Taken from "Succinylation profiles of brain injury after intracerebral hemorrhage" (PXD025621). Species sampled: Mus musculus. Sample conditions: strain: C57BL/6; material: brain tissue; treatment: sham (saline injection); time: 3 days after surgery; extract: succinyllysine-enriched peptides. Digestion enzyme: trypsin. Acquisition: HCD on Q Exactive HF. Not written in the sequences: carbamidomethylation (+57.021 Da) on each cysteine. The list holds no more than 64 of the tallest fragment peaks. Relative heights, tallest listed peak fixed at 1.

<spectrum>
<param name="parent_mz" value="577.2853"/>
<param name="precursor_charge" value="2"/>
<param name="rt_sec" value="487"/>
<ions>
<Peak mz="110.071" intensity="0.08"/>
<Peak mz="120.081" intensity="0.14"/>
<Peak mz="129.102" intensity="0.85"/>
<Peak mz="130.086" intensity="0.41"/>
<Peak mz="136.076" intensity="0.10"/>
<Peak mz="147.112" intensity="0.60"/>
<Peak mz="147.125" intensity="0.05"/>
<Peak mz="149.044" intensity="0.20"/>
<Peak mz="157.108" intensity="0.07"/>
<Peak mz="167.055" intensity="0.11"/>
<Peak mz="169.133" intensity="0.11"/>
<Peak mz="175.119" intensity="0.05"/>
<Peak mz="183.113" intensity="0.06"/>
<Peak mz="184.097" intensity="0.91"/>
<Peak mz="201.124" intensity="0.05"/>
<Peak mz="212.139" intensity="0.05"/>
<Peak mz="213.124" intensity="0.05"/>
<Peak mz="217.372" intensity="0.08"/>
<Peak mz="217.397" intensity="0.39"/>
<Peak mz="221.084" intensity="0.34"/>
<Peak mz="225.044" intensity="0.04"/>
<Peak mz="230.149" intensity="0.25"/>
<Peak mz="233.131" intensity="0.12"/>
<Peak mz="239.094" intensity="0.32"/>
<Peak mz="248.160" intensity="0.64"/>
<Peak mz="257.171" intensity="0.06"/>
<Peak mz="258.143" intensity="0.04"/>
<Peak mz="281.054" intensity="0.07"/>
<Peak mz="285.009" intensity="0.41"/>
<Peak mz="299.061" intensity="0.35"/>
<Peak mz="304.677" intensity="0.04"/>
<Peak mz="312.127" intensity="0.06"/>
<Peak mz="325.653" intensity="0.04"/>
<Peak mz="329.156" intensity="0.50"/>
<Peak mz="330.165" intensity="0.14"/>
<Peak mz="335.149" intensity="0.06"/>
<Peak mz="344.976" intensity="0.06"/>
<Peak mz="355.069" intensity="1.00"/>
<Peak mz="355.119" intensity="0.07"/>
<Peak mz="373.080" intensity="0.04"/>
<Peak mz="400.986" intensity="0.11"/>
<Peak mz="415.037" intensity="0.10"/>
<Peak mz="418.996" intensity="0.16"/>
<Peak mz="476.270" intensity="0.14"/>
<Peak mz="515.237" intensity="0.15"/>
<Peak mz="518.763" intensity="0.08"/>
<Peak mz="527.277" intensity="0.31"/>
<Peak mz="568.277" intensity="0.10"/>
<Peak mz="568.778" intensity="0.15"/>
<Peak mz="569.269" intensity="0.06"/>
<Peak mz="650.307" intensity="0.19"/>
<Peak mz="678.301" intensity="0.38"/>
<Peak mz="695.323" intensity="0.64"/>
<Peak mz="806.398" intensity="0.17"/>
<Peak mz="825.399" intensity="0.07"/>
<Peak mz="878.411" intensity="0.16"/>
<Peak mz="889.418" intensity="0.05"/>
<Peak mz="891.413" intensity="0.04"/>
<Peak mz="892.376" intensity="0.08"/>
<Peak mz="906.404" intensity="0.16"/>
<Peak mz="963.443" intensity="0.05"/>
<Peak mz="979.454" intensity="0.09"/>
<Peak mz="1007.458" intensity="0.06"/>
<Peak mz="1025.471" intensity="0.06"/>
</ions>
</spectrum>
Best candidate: RGDWYK[+100.0160]TK
Reliability: near certain, 99%
Calculated mass: 1152.5564 Da | Precursor mass error: -0.3 ppm | Explained intensity: 40% | Bond coverage: 5 of 7 | Measured neutral mass: 1152.556 Da | Residues the ladder does not order: R1-D3
Annotated peaks: y1-H2O = 129.102 | y1-NH3 = 130.086 | Y immonium = 136.076 | y1 = 147.112 | y2-H2O = 230.149 | y2 = 248.160 | b3-NH3 = 312.127 | b3 = 329.156 | y3 = 476.270 | b4 = 515.237 | parent-H2O 2+ = 568.277 | parent-NH3 2+ = 568.778 | a5 = 650.307 | b5 = 678.301 | a6 = 878.411 | b6 = 906.404 | y7-H2O = 979.454 | b7 = 1007.458